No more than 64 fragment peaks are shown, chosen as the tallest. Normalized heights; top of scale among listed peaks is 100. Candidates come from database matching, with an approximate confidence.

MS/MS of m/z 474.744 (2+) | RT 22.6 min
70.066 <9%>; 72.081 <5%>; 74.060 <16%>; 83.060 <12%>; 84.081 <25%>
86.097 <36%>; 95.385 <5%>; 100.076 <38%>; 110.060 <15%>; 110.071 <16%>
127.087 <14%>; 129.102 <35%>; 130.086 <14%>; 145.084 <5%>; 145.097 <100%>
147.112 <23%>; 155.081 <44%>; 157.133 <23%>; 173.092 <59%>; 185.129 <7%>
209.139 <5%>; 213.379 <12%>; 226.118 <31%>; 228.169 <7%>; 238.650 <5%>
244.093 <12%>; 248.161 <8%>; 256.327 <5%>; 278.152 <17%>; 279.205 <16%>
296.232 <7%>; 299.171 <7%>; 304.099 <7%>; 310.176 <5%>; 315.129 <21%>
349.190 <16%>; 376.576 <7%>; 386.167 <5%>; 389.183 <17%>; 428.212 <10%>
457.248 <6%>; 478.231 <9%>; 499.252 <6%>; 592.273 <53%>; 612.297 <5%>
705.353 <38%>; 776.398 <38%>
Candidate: ATAINEAMK, 99%
Modifications: none
Elemental formula: C39H69N11O14S
Theoretical neutral mass: 947.4746 Da
Share of listed intensity explained: 72%
Bond coverage: 7 of 8
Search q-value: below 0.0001
Neutral mass: 947.473 Da
Order taken from the database: A1-T2
Fragment ions: 145.097 is a2+, 173.092 is b2+, 592.273 is y5+, 155.081 is b2-H2O+, 705.353 is y6+, 776.398 is y7+, 86.097 is L/I immonium, 129.102 is y1-H2O+, 226.118 is b3-H2O+, 84.081 is K-NH3 immonium, 157.133 is int. AI-CO, 147.112 is y1+, 315.129 is int. NEA, 278.152 is y2+, 74.060 is T immonium, 349.190 is y3+, 130.086 is y1-NH3+, 244.093 is int. NE, 428.212 is int. AINE, 478.231 is y4+, 185.129 is int. AI, 299.171 is int. AIN

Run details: The sample comes from Maribacter sp. MAR_2009_72. For digestion, trypsin was used. Acquisition: HCD on Q Exactive HF.